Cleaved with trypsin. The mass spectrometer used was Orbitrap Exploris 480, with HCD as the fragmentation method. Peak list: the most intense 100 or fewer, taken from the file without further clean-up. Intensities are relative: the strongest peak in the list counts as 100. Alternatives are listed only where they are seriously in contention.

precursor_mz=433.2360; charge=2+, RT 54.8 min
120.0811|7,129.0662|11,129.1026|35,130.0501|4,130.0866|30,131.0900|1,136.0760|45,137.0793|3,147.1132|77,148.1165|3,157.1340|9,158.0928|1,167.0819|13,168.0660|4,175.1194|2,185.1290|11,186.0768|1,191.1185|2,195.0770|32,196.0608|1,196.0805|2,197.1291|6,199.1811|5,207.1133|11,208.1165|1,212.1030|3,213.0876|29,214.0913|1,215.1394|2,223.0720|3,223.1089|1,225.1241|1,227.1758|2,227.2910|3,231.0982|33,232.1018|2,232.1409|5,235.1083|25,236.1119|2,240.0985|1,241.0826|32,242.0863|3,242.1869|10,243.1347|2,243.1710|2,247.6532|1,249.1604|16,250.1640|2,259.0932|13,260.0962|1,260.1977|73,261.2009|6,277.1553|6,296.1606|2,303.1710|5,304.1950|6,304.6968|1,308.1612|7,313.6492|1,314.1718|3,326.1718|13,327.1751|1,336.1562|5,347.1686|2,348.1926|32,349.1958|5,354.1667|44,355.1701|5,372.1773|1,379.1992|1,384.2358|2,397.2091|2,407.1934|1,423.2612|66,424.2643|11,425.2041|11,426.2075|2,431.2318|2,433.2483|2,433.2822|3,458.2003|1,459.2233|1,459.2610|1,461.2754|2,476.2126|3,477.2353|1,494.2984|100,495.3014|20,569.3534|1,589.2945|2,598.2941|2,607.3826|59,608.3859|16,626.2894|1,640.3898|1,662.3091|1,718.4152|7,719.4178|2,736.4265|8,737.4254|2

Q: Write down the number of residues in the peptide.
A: It has 7 residues.

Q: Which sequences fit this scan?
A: EELAYLK, probability 0.99

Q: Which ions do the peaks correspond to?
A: 147.11 [y1]; 260.20 [y2]; 423.26 [y3]; 494.30 [y4]; 247.65 [y4++]; 607.38 [y5]; 304.20 [y5++]; 736.43 [y6]; 259.09 [b2]; 372.18 [b3]; 129.10 [y1-H2O]; 130.09 [y1-NH3]; 242.19 [y2-H2O]; 243.17 [y2-NH3]; 718.42 [y6-H2O]; 241.08 [b2-H2O]; 354.17 [b3-H2O]; 425.20 [b4-H2O]; 231.10 [a2]; 157.13 [int(LA-CO)]; 185.13 [int(LA)]; 207.11 [int(AY-CO)]; 215.14 [int(EL-CO)]; 225.12 [int(EL-H2O)]; 235.11 [int(AY)]; 243.13 [int(EL)]; 249.16 [int(YL-CO)]; 277.16 [int(YL)]; 296.16 [int(ELA-H2O)]; 314.17 [int(ELA)]; 348.19 [int(LAY)]; 461.28 [int(LAYL)]; 477.24 [int(ELAY)]; 136.08 [Y immonium]; 131.09 [y1-NH3 M+1]; 137.08 [Y immonium M+1]; 148.12 [y1 M+1]; 208.12 [int(AY-CO) M+1]; 232.10 [a2 M+1]; 236.11 [int(AY) M+1]; 242.09 [b2-H2O M+1]; 250.16 [int(YL-CO) M+1]; 260.10 [b2 M+1]; 261.20 [y2 M+1]; 304.70 [y5++ M+1]; 349.20 [int(LAY) M+1]; 355.17 [b3-H2O M+1]; 424.26 [y3 M+1]; 426.21 [b4-H2O M+1]; 495.30 [y4 M+1]; 608.39 [y5 M+1]; 719.42 [y6-H2O M+1]; 737.43 [y6 M+1]

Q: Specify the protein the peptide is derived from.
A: Keratin, type I cytoskeletal 14 (KRT14, P02533, Homo sapiens), residues 244 to 250 (shared; other genes: 2).